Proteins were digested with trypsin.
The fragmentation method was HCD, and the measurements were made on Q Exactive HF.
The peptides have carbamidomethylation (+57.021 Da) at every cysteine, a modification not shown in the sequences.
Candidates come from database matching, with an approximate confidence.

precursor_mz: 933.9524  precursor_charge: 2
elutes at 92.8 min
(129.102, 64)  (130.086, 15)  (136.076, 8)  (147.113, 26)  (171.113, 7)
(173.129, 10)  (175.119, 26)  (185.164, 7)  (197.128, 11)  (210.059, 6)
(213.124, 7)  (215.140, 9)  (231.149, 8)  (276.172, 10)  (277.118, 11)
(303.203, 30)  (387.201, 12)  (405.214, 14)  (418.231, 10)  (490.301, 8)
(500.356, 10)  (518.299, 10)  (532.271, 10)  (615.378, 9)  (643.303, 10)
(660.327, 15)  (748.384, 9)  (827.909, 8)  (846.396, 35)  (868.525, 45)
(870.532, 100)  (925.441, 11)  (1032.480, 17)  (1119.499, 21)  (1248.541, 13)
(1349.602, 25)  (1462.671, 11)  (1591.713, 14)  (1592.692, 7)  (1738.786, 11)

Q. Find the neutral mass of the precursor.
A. 1865.890 Da = 2 × (m/z − 1.00728).

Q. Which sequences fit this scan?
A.
- KFELTESWGEQNDGVK [0.99]

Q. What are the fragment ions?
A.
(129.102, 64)[y(1)-H2O]  (130.086, 15)[y(1)-NH3]  (136.076, 8)[n/a]  (147.113, 26)[y(1)]  (171.113, 7)[n/a]
(173.129, 10)[n/a]  (175.119, 26)[n/a]  (185.164, 7)[n/a]  (197.128, 11)[internal LT-H2O]  (210.059, 6)[n/a]
(213.124, 7)[n/a]  (215.140, 9)[internal LT]  (231.149, 8)[n/a]  (276.172, 10)[b(2)]  (277.118, 11)[internal FE]
(303.203, 30)[y(3)]  (387.201, 12)[b(3)-H2O]  (405.214, 14)[b(3)]  (418.231, 10)[y(4)]  (490.301, 8)[a(4)]
(500.356, 10)[n/a]  (518.299, 10)[b(4)]  (532.271, 10)[y(5)]  (615.378, 9)[n/a]  (643.303, 10)[y(6)-NH3]
(660.327, 15)[y(6)]  (748.384, 9)[b(6)]  (827.909, 8)[n/a]  (846.396, 35)[y(8)]  (868.525, 45)[n/a]
(870.532, 100)[n/a]  (925.441, 11)[parent-NH3(2+)]  (1032.480, 17)[y(9)]  (1119.499, 21)[y(10)]  (1248.541, 13)[y(11)]
(1349.602, 25)[y(12)]  (1462.671, 11)[y(13)]  (1591.713, 14)[y(14)]  (1592.692, 7)[n/a]  (1738.786, 11)[y(15)]

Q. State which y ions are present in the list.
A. y1, y3, y4, y5, y6, y8, y9, y10, y11, y12, y13, y14 and y15.

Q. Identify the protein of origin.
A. acylaminoacyl-peptidase (dpf-5, Q9TYX1, Caenorhabditis elegans), residues 204 to 219.

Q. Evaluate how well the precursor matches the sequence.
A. With a calculated m/z of 933.9471, the error comes to +5.7 ppm.